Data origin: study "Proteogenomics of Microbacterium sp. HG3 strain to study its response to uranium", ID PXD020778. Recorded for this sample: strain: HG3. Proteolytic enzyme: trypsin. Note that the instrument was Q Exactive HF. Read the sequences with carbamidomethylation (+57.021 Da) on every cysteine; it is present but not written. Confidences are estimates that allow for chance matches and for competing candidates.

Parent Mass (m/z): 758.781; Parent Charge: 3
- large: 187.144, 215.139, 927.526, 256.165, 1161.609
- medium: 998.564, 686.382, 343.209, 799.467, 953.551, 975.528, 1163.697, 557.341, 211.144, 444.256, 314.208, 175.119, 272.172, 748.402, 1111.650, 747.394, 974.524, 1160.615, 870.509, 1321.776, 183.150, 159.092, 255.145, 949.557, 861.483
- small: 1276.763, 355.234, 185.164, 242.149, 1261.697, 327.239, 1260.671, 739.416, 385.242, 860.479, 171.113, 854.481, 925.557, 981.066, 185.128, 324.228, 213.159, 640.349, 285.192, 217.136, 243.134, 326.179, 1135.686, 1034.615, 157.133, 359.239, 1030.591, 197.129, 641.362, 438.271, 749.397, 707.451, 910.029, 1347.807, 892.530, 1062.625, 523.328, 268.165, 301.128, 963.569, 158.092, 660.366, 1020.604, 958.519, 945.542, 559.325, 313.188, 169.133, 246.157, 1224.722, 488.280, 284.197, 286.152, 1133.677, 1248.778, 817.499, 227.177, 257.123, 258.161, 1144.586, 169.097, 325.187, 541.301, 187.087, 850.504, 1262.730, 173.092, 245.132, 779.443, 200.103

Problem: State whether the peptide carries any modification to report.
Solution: The answer is no.

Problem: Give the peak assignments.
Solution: {"y1+ +R": 175.119, "y2+ +P": 272.172, "y3+ +A": 343.209, "y4+ +T": 444.256, "y5+ +L": 557.341, "y6+ +E": 686.382, "y7+ +I": 799.467, "y8+ +A": 870.509, "y9+ +G": 927.526, "y10+ +A": 998.564, "y11+ +I": 1111.650, "y12+ +I": 1224.722, "y13+ +P": 1321.776, "y16++ +GRV": 817.499, "y18++ +NA": 910.029, "y19++ +A": 945.542, "y20++ +A": 981.066, "y21++ +V": 1030.591, "b2+ +TI": 215.139, "b3+ +V": 314.208, "b4+ +A": 385.242, "b7+ +ANA": 641.362, "b9+ +GR": 854.481, "b10+ +V": 953.551, "b12+ +PI": 1163.697, "b13+ +I": 1276.763, "b14+ +A": 1347.807, "y1-NH3+": 158.092, "y2-NH3+": 255.145, "y3-NH3+": 326.179, "b2-H2O+": 197.129, "b5-H2O+": 438.271, "b18-H2O++": 850.504, "a2+": 187.144, "a10+": 925.557, "a13+": 1248.778, "int. IA-CO": 157.133, "int. AP": 169.097, "int. VA": 171.113, "int. TA": 173.092, "int. PI-CO": 183.150, "int. IA": 185.128, "int. IV-CO": 185.164, "int. AGA": 200.103, "int. PI": 211.144, "int. IV": 213.159, "int. II": 227.177, "int. VAA": 242.149, "int. IE": 243.134, "int. AAN": 257.123, "int. IVA": 284.197, "int. IAGA": 313.188, "int. PII": 324.228}

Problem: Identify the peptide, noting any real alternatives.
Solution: TIVAANAGRVPIIAGAIELTAPR - 99%
Likely co-fragmented peptide: AALVWNISTAELAR (2+), giving y2+ 246.157, b3+ 256.165, b4+ 355.234, y3+ 359.239, y4+ 488.280, y6+ 660.366, y8+ 860.479, y9+ 974.524